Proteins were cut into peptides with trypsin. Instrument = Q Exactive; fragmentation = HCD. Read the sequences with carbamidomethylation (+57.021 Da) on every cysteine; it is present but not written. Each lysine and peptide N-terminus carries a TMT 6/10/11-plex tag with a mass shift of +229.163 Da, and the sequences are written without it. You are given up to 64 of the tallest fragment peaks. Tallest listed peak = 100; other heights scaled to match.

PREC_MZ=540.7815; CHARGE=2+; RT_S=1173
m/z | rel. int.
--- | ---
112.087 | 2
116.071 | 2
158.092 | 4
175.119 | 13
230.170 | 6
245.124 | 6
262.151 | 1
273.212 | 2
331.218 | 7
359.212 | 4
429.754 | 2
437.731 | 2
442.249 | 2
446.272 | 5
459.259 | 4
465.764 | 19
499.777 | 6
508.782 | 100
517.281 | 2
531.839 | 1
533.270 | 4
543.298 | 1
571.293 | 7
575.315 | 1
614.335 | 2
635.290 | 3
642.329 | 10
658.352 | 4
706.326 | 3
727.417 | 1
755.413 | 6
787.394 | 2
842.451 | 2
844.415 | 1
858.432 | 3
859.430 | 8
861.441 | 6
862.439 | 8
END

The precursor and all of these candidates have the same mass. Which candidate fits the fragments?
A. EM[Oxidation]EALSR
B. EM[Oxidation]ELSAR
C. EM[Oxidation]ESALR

A = EM[Oxidation]EALSR. Matching b and y ions: 7 for A, 5 for B and 5 for C.

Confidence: 0.99
Labelled peaks:
| m/z | ion |
|---|---|
| 175.119 | y1 +R |
| 262.151 | y2 +S |
| 446.272 | y4 +AL |
| 575.315 | y5 +E |
| 359.212 | b1 +E |
| 635.290 | b3 +M[Oxidation]E |
| 706.326 | b4 +A |
| 158.092 | y1-NH3 |
| 245.124 | y2-NH3 |
| 658.352 | y6-CH4SO |
| 442.249 | b2-CH4SO |
| 571.293 | b3-CH4SO |
| 642.329 | b4-CH4SO |
| 755.413 | b5-CH4SO |
| 842.451 | b6-CH4SO |
| 331.218 | a1 |
| 508.782 | prec-CH4SO^2+ |
| 112.087 | imm(R-NH3) |
| 230.170 | intact tag |